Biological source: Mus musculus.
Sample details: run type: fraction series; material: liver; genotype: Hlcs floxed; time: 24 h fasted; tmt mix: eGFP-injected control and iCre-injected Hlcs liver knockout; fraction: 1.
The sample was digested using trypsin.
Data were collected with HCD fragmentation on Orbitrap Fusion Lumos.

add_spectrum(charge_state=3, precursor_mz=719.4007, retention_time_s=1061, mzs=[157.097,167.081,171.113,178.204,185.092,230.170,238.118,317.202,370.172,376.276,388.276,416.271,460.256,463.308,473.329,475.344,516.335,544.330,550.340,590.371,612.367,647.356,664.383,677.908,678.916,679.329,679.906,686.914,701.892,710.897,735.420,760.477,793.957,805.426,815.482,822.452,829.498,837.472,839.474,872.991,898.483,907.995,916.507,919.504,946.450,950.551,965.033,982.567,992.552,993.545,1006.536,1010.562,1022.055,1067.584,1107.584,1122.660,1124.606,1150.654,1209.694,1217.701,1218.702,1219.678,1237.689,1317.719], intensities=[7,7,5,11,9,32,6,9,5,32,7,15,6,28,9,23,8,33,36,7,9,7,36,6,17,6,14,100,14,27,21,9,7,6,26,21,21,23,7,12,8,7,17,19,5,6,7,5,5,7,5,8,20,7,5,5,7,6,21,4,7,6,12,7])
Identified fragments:
y1 +K(+229.16) 376.276
y2 +S 463.308
y3 +S 550.340
y4 +N 664.383
y5 +A 735.420
y6 +S 822.452
y7 +P 919.504
y7++ 460.256
y8 +S 1006.536
y9 +T 1107.584
y11 +PL 1317.719
y13++ +LR 793.957
y14++ +S 837.472
y15++ +A 872.991
y16++ +S 916.507
y17++ +P 965.033
y18++ +G 993.545
y19++ +G 1022.055
b2 +LG 171.113
b9 839.474
b12 +PLT 1150.654
b13 +S 1237.689
y4-NH3 647.356
y6-NH3 805.426
y16-NH3++ 907.995
b13-H2O 1219.678
a12 1122.660
a13 1209.694
int PS-CO 157.097
int PS-H2O 167.081
int PS 185.092
int PSAN 370.172
cleaved tag 230.170
Peptide call: LGGPSASLRPLTSPSANSSK(+229.16) - near certain, 99%
Calculated mass: 2155.1800 Da | Precursor error: +0.1 ppm | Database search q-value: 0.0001 | Source protein: Tether containing UBX domain for GLUT4 (Aspscr1, Q8VBT9) | Observed mass: 2155.180 Da